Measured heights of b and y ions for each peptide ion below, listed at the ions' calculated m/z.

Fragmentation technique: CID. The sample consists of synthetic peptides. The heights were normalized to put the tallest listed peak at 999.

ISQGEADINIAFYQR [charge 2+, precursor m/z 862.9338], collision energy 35
303.1775=70 <y2>
329.1819=10 <b3>
386.2034=20 <b4>
456.2403=20 <y7^2>
466.2408=470 <y3>
515.2460=50 <b5>
570.2958=40 <y9^2>
586.2831=70 <b6>
613.3093=709 <y4>
670.3357=30 <y11^2>
684.3464=999 <y5>
698.8464=130 <y12^2>
701.3101=160 <b7>
762.8757=360 <y13^2>
797.4304=320 <y6>
806.3917=170 <y14^2>
814.3941=160 <b8>
911.4734=739 <y7>
928.4371=110 <b9>
1024.5575=440 <y8>
1041.5211=300 <b10>
1112.5582=270 <b11>
1139.5844=380 <y9>
1210.6215=390 <y10>
1259.6266=160 <b12>
1339.6641=100 <y11>
1396.6855=240 <y12>
1422.6899=60 <b13>
1550.7485=40 <b14>

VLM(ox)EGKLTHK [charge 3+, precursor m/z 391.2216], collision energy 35
142.5895=20 <y2^2>
147.1128=20 <y1>
213.1598=170 <b2>
249.6554=10 <y4^2>
337.6807=10 <b6^2>
342.2136=150 <y6^2>
360.1952=10 <b3>
385.2194=799 <y3>
406.7349=30 <y7^2>
480.2526=999 <y8^2>
489.2378=50 <b4>
498.3035=20 <y4>
513.2761=60 <b9^2>
536.7946=659 <y9^2>

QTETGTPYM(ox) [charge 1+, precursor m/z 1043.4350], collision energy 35
329.1166=50 <y2>
426.1693=999 <y3>
527.2170=70 <y4>
584.2385=60 <y5>
618.2729=120 <b6>
685.2861=140 <y6>
814.3287=90 <y7>
878.3890=130 <b8>
915.3764=20 <y8>

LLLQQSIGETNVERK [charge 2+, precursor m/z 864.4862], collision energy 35
303.2139=100 <y2>
340.2595=67 <b3>
432.2565=100 <y3>
438.2327=67 <y7^2>
468.3181=100 <b4>
523.2855=33 <y9^2>
531.3250=100 <y4>
566.8015=67 <y10^2>
596.3766=67 <b5>
630.8307=166 <y11^2>
645.3679=166 <y5>
683.4086=100 <b6>
694.8600=133 <y12^2>
746.4155=333 <y6>
751.4021=766 <y13^2>
791.4334=100 <b14^2>
796.4927=100 <b7>
807.9441=200 <y14^2>
853.5142=33 <b8>
875.4581=100 <y7>
932.4796=999 <y8>
982.5568=67 <b9>
1045.5636=333 <y9>
1083.6045=33 <b10>
1132.5957=733 <y10>
1260.6543=300 <y11>
1296.7158=67 <b12>
1388.7129=133 <y12>
1425.7584=33 <b13>
1501.7969=67 <y13>
1581.8595=33 <b14>